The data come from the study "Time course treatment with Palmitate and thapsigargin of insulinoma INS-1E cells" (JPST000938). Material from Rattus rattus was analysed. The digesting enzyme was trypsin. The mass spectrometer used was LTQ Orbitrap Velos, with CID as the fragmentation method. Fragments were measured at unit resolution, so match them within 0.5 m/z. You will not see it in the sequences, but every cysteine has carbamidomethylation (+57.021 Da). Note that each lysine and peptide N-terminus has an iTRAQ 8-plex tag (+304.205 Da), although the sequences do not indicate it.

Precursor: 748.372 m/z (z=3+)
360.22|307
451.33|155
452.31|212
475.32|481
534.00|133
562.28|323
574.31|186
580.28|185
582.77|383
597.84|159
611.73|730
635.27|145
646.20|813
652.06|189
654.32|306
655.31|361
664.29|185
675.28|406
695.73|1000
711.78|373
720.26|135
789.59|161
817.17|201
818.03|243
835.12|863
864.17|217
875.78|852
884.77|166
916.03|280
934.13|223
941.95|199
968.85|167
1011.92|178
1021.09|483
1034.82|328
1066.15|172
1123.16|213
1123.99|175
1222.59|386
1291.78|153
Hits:
#1 FSPDLW[Oxidation]GVSVCTVDGQR (confidence 0.65)
#2 FSP[Oxidation]DLWGVSVCTVDGQR (confidence 0.10)
Positional isomers that this scan does not fully resolve.
Precursor neutral mass: 2242.094 Da
Assignments for the leading candidate: y3 (360.22), y4 (475.32), y5 (574.31), y6 (675.28), y7 (835.12), y8 (934.13), y9 (1021.09), b1 (452.31), b5 (864.17), b8 (1222.59), b8^2 (611.73), b9^2 (655.31), b13^2 (884.77), b16^2 (1034.82), y7-18 (817.17), y11-18^2 (580.28), b9-18^2 (646.20), b10-18^2 (695.73), b13-18^2 (875.78)